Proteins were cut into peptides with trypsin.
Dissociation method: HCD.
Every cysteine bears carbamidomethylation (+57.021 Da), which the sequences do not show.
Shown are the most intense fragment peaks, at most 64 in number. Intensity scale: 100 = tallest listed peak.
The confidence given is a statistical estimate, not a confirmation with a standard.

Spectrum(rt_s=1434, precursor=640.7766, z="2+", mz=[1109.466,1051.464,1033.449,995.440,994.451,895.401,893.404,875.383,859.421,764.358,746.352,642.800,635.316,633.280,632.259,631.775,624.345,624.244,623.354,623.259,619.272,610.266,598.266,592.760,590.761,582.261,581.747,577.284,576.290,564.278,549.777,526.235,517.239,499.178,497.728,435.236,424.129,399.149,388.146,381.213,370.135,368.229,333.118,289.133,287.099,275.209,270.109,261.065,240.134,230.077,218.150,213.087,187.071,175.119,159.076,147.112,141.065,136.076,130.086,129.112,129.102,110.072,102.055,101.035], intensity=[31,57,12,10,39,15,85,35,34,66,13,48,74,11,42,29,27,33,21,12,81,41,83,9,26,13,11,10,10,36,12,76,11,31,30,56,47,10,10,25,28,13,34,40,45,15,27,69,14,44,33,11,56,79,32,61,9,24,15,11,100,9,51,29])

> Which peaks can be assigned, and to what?
129.102: y1-H2O, 893.404: y7, 526.235: y9²⁺, 635.316: y5, 764.358: y6, 147.112: y1, 1051.464: y9, 435.236: y3, 187.071: int(EG), 102.055: imm(E), 287.099: b3, 230.077: b2, 632.259: prec-NH3²⁺, 289.133: int(CK), 994.451: y8, 564.278: y4, 875.383: y7-H2O, 159.076: int(GT), 499.178: b5-H2O, 497.728: y8²⁺, 631.775: prec-H2O²⁺, 101.035: b1, 370.135: b4-H2O, 590.761: y10²⁺, 275.209: y2, 130.086: y1-NH3, 746.352: y6-H2O, 1033.449: y9-H2O, 517.239: y9-H2O²⁺, 581.747: y10-H2O²⁺, 388.146: b4, 141.065: int(GT-H2O)

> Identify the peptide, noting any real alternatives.
[+43.0058]-GEGTEEAECKK
Match probability: 99%

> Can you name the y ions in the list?
y1, y2, y3, y4, y5, y6, y7, y8, y9 and y10.

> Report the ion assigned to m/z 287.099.
m/z 287.099 is b3: the first 3 residues (GEG), charge 1+.

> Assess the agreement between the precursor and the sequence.
The expected m/z is 640.7748, making the error +2.8 ppm.

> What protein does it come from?
A-kinase anchor protein 12 (AKAP12, Q02952), residues 1306 to 1316.